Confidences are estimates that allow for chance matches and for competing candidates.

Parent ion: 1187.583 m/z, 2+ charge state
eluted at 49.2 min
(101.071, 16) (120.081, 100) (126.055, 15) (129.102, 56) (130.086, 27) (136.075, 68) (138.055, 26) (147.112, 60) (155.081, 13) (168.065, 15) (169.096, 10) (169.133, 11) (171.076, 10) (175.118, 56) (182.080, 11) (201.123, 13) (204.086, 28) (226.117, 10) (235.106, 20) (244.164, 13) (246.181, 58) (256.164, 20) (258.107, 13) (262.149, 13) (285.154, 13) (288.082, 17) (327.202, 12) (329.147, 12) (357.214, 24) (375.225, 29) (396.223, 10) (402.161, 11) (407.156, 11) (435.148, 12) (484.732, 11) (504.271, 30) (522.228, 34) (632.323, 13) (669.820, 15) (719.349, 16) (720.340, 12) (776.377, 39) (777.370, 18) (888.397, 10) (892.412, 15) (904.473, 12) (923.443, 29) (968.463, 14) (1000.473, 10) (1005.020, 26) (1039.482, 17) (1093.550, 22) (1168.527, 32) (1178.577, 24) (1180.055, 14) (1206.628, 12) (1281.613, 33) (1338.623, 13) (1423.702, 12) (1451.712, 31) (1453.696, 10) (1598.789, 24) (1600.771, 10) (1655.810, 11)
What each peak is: 147.112 is y1 +K, 246.181 is y2 +V, 375.225 is y3 +E, 504.271 is y4 +E, 632.323 is y5 +Q, 719.349 is y6 +S, 776.377 is y7 +G, 923.443 is y8 +F, 1093.550 is y10 +GL, 1206.628 is y11 +L, 1005.020 is y18²⁺, 522.228 is b4, 720.340 is b6 +PT, 892.412 is b8 +TA, 1039.482 is b9 +F, 1168.527 is b10 +E, 1281.613 is b11 +L, 1338.623 is b12 +G, 669.820 is b12²⁺, 1451.712 is b13 +L, 1598.789 is b14 +F, 1655.810 is b15 +G, 1000.473 is b18²⁺ +SQE, 129.102 is y1-H2O, 130.086 is y1-NH3, 357.214 is y3-H2O, 1178.577 is prec-H2O²⁺, 258.107 is internal QE, 402.161 is internal GSQE, 101.071 is immonium Q, 120.081 is immonium F, 136.075 is immonium Y
Best match: YSDRPTTAFELGLFGSQEEVK
Match confidence: confident
Modified residues: none
Molecular formula: C106H160N26O36
Share of listed intensity explained: 66%
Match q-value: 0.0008
From protein: Collagen alpha-1(XXII) chain (COL22A1, Q8NFW1)
Organism: Homo sapiens
Neutral mass: 2373.151 Da

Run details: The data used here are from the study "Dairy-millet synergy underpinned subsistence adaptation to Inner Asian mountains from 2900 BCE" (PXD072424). Sample species: Homo sapiens. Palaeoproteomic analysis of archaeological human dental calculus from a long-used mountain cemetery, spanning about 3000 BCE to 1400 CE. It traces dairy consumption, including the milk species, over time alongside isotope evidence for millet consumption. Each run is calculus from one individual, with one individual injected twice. Conditions of this sample: material: dental calculus; extract: EDTA demineralization, FASP tryptic digest. The peptides come from proteins digested with trypsin. Acquisition was done on Q Exactive HF.